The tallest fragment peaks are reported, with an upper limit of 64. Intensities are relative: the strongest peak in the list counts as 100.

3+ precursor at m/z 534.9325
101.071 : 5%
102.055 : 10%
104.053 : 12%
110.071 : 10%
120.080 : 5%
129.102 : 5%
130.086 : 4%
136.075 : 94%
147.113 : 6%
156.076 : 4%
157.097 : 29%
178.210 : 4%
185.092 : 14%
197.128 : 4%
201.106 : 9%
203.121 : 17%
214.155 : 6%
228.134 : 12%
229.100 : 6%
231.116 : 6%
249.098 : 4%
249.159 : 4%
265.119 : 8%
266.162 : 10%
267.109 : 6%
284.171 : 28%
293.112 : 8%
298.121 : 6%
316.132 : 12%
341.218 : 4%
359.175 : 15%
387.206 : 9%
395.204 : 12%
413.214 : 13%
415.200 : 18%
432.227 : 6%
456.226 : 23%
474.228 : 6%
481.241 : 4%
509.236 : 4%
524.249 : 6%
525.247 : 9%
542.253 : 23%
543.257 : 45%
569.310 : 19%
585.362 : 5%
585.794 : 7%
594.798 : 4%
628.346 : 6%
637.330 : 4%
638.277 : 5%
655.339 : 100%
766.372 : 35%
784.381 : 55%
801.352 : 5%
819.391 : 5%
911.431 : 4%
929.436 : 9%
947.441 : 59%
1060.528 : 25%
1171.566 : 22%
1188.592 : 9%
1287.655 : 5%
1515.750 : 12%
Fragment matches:
  147.113 y1 +K
  284.171 y2 +H
  413.214 y3 +E
  542.253 y4 +E
  655.339 y5 +L
  784.381 y6 +E
  947.441 y7 +Y
  474.228 y7++
  1060.528 y8 +I
  1188.592 y9 +Q
  594.798 y9++
  1287.655 y10 +V
  1515.750 y12 +PM
  185.092 b2 +SP
  316.132 b3 +M
  415.200 b4 +V
  543.257 b5 +Q
  129.102 y1-H2O
  130.086 y1-NH3
  266.162 y2-H2O
  395.204 y3-H2O
  524.249 y4-H2O
  637.330 y5-H2O
  766.372 y6-H2O
  929.436 y7-H2O
  1171.566 y9-NH3
  585.794 y9-H2O++
  298.121 b3-H2O
  525.247 b5-H2O
  157.097 a2
  387.206 a4
  201.106 internal-PM-CO
  203.121 internal-MV-CO
  228.134 internal-VQ
  229.100 internal-PM
  231.116 internal-MV
  249.098 internal-EH-H2O
  265.119 internal-YE-CO
  267.109 internal-EH
  293.112 internal-YE
  341.218 internal-VQI
  359.175 internal-MVQ
  456.226 internal-PMVQ
  509.236 internal-LEEH
  569.310 internal-PMVQI
  101.071 imm Q
  102.055 imm E
  104.053 imm M
  110.071 imm H
  136.075 imm Y
Call: SPMVQIYELEEHK [very high]
Mods: none; Monoisotopic mass: 1601.7759 Da; Precursor mass error: -0.2 ppm; Cleavages seen: 12 of 12; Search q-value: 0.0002; Neutral mass: 1601.776 Da; Order taken from the database: none

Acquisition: Digest: trypsin. Instrument | Orbitrap Fusion Lumos.